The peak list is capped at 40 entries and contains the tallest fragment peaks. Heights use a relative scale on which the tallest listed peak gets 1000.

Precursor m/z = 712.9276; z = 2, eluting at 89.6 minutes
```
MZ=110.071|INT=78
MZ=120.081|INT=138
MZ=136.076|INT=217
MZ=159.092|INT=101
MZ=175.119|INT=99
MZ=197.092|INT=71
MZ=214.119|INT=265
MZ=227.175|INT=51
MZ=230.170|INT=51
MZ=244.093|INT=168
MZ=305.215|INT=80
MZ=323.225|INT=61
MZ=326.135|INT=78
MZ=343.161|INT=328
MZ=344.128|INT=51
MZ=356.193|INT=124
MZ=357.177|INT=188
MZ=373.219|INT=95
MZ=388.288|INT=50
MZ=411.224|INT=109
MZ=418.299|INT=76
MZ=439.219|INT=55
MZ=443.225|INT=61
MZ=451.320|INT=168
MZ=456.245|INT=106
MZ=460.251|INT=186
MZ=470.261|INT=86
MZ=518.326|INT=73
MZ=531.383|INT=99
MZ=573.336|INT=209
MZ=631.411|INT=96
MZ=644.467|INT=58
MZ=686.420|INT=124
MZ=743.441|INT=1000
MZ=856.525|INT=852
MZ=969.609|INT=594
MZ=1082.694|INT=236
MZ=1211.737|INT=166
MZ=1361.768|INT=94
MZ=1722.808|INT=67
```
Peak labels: y1 +R (175.119), y3 +PT (373.219), y4 +S (460.251), y5 +L (573.336), y6 +I (686.420), y7 +G (743.441), y8 +L (856.525), y9 +L (969.609), y10 +L (1082.694), y11 +E (1211.737), b2 +VN (214.119), b3 +E (343.161), b4 +L (456.245), y3-NH3 (356.193), y4-NH3 (443.225), b2-NH3 (197.092), b3-NH3 (326.135), b4-NH3 (439.219), int LL (227.175), int NE (244.093), int NEL (357.177), int NELL (470.261)
Best match: VNELLLGILSPTR
Probability correct: 0.99
PTMs: none
Elemental formula: C64H113N17O19
Calculated mass: 1423.8399 Da
Error: +0.5 ppm
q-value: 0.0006
Source protein: Zyg-11 related, cell cycle regulator (Zer1, A0ABK0LLN4)
Species: Rattus norvegicus
Observed mass: 1423.841 Da
Stretches of unproven order: V1-N2, P11-T12

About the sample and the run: Origin (species): Rattus norvegicus. Sample conditions: material: hippocampus; time: young adult (8 weeks old at start); tmt mix: ethanol gavage and water gavage rats; fraction: 14. The digest was prepared with trypsin. What were the spectra measured on? Q Exactive HF.